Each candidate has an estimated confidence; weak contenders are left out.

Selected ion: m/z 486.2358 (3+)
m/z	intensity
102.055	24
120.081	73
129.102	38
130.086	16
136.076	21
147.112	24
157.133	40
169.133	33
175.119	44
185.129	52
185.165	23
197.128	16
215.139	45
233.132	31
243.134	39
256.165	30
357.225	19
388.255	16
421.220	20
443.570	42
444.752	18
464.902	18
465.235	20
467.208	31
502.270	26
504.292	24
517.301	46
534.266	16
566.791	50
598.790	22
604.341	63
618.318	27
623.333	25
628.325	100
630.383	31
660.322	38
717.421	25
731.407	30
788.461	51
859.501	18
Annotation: y1 +R 175.119, y3 +VM(+15.99) 421.220, y8++ 534.266, y9++ +E 598.790, y3-CH4SO 357.225, y4-CH4SO 504.292, y8-CH4SO++ 502.270, y9-CH4SO++ 566.791, b2-CH4SO 197.128, a2 233.132, prec-CH4SO+++ 464.902, imm(E) 102.055, imm(F) 120.081, prec-CH4SO+++ isotope 465.235
Proposed sequence: M(+15.99)LEDRDLFVM(+15.99)R
Reliability: 90%
PTMs: oxidation on M1 and oxidation on M10; Calculated mass: 1455.6850 Da; Precursor error: +0.4 ppm; Explained intensity: 30%; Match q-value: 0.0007; Source protein: Eukaryotic translation initiation factor 3 subunit A (EIF3A, Q14152)

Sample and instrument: The specimen is from Homo sapiens. Sample conditions: extract: RIME chromatin immunoprecipitation. Peptides were produced with trypsin as the protease. These are HCD spectra acquired on Q Exactive.